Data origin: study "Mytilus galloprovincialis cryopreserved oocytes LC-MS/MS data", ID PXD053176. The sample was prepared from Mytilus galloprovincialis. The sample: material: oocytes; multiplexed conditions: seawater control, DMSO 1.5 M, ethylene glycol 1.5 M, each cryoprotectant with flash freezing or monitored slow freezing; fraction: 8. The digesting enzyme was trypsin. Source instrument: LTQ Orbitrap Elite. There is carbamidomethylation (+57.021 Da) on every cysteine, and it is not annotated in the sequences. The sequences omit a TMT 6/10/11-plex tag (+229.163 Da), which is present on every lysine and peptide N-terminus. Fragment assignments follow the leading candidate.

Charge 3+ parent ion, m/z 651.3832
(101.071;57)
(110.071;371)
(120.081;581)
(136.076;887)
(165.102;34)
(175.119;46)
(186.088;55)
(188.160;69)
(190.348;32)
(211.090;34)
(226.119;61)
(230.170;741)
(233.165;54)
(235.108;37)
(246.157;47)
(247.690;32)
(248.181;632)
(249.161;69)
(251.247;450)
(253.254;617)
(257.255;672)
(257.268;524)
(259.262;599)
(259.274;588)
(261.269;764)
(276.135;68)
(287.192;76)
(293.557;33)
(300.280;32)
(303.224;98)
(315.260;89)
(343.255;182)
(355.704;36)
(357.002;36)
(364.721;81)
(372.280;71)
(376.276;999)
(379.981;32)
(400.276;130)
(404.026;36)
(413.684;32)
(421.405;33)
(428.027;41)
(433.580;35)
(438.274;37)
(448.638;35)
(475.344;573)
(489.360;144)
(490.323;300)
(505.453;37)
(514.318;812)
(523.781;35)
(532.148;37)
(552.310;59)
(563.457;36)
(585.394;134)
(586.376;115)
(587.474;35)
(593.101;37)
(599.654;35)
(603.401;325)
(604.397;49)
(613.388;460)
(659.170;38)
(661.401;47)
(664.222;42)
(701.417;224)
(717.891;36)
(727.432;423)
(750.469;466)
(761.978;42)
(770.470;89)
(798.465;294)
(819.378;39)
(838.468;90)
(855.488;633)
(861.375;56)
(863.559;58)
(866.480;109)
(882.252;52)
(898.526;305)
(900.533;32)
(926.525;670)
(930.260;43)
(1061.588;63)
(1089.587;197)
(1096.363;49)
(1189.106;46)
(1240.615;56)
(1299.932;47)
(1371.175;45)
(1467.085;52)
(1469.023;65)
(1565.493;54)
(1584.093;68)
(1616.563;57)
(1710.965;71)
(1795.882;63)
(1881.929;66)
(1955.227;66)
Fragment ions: 376.276 [y1 +K], 475.344 [y2 +V], 603.401 [y3 +Q], 750.469 [y4 +F], 863.559 [y5 +I], 287.192 [b1 +G], 400.276 [b2 +I], 514.318 [b3 +N], 613.388 [b4 +V], 727.432 [b5 +N], 798.465 [b6 +A], 855.488 [b7 +G], 926.525 [b8 +A], 1089.587 [b9 +Y], 585.394 [y3-H2O], 586.376 [y3-NH3], 838.468 [b7-NH3], 372.280 [a2], 770.470 [a6], 898.526 [a8], 1061.588 [a9], 186.088 [NA internal], 235.108 [AY internal], 276.135 [FQ internal], 101.071 [Imm-Q], 120.081 [Imm-F], 136.076 [Imm-Y], 230.170 [cleaved tag]
Ranked matches:
#1 GINVNAGAYIFQVK | 0.99
Modifications: only the fixed ones; Calculated mass: 1951.1297 Da; Mass error: -1.0 ppm; Intensity explained: 51%; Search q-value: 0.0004; Observed mass: 1951.128 Da